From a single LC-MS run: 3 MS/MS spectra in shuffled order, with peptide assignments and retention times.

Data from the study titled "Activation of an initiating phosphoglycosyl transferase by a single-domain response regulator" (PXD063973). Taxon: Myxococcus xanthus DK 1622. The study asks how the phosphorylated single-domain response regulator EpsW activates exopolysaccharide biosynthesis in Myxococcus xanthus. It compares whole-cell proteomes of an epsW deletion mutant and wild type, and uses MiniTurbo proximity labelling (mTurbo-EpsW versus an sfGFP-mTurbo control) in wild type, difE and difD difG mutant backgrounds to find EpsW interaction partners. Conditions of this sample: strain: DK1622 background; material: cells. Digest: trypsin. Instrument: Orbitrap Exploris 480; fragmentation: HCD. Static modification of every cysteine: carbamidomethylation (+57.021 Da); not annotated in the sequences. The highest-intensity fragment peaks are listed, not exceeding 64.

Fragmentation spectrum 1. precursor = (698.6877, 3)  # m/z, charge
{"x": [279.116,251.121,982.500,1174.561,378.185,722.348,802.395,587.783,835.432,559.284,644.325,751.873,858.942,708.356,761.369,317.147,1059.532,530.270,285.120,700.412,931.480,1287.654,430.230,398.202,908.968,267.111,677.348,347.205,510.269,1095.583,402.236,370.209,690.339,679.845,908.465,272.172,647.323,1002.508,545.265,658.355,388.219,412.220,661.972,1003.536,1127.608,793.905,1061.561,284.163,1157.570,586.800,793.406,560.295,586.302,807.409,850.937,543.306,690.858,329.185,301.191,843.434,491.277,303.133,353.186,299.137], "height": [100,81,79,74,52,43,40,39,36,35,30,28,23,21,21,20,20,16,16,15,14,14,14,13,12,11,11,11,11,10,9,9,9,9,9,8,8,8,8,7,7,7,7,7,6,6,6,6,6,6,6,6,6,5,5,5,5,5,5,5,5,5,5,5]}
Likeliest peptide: MFVLTSGAIN[Deamidated]GAAVNHYATR
Est. probability: 99%
Peak annotations: 251.121 [a_2]; 279.116 [b_2]; 317.147 [internal TSGA]; 347.205 [y_3]; 378.185 [b_3]; 510.269 [y_4]; 530.270 [y_10^2]; 587.783 [y_11^2]; 644.325 [y_12^2]; 647.323 [y_5]; 679.845 [y_13^2]; 708.356 [y_14^2]; 751.873 [y_15^2]; 761.369 [y_6]; 802.395 [y_16^2]; 807.409 [b_8]; 858.942 [y_17^2]; 908.465 [y_18^2]; 908.968 [y_18^2 M+1]; 931.480 [y_8]; 1002.508 [y_9]; 1059.532 [y_10]; 1174.561 [y_11]; 1287.654 [y_12]
Recorded at 27.1 min

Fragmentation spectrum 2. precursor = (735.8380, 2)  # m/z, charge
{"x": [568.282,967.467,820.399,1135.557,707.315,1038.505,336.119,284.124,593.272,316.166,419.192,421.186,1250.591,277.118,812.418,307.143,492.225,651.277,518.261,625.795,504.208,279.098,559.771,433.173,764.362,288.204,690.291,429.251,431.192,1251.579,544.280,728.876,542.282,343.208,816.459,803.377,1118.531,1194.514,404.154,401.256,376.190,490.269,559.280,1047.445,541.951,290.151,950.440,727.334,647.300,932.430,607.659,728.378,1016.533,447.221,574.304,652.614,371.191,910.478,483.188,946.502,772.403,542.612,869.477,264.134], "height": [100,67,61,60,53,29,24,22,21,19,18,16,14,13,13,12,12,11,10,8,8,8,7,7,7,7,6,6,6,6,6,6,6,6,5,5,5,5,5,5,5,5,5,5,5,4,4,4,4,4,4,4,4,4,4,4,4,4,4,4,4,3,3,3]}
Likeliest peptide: GYDPAFLNTANCK
Est. probability: 99%
Peak annotations: 279.098 [internal YD]; 284.124 [internal DPA]; 307.143 [y_2]; 316.166 [internal PAF]; 336.119 [b_3]; 421.186 [y_3]; 429.251 [internal PAFL]; 431.192 [internal DPAF]; 433.173 [b_4]; 492.225 [y_4]; 504.208 [b_5]; 559.280 [y_10-H2O^2]; 559.771 [y_10-NH3^2]; 568.282 [y_10^2]; 593.272 [y_5]; 625.795 [y_11^2]; 651.277 [b_6]; 690.291 [y_6-NH3]; 707.315 [y_6]; 764.362 [b_7]; 803.377 [y_7-NH3]; 820.399 [y_7]; 950.440 [y_8-NH3]; 967.467 [y_8]; 1038.505 [y_9]; 1118.531 [y_10-NH3]; 1135.557 [y_10]; 1250.591 [y_11]
Recorded at 22.5 min

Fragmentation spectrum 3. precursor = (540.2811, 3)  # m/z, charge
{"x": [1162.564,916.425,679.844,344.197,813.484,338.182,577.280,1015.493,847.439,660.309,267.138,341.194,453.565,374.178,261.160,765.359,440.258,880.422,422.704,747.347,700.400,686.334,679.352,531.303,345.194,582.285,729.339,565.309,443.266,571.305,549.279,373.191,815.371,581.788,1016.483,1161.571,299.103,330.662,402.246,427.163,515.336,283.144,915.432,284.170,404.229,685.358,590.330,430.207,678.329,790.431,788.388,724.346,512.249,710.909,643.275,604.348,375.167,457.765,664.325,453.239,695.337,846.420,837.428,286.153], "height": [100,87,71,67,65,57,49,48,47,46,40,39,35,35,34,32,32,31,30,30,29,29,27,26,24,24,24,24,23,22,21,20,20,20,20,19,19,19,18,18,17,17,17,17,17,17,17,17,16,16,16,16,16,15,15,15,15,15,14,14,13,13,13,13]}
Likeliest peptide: FIPVFVTEN[Deamidated]MVGHK
Est. probability: 98%
Peak annotations: 261.160 [b_2]; 284.170 [y_2]; 286.153 [y_5^2]; 341.194 [y_3]; 344.197 [internal PVF]; 440.258 [y_4]; 443.266 [internal PVFV]; 453.565 [y_12^3]; 571.305 [y_5]; 581.788 [y_10^2]; 582.285 [y_10^2 M+1]; 604.348 [b_5]; 679.844 [y_12^2]; 686.334 [y_6]; 815.371 [y_7]; 916.425 [y_8]; 1015.493 [y_9]; 1161.571 [b_10-H2O]; 1162.564 [y_10]
Recorded at 31.6 min